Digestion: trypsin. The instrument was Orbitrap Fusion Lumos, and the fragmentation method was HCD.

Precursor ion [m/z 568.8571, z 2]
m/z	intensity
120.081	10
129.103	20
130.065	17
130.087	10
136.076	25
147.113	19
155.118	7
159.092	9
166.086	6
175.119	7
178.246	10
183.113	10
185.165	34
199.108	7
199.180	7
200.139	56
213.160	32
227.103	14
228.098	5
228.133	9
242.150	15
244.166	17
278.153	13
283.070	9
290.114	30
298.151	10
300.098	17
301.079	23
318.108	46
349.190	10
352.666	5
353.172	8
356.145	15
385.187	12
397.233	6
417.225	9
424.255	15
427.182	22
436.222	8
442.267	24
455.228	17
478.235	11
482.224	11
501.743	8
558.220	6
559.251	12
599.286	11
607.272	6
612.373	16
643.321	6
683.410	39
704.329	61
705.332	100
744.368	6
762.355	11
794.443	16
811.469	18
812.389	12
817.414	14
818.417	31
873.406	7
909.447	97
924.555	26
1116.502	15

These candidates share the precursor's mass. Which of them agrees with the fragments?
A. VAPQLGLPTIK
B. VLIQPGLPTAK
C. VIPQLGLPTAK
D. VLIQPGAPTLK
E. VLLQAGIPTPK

VLLQAGIPTPK, choice E.

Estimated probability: 0.99
Fragment annotation: y7 683.41; a2 185.17; b2 213.16; y9 924.56; y4 442.27; y1-H2O 129.10; y1 147.11; y8 811.47; y2 244.17; y8-NH3 794.44; y6 612.37; y4-H2O 424.26; internal AGI 242.15; y1-NH3 130.09; y8-H2O++ 397.23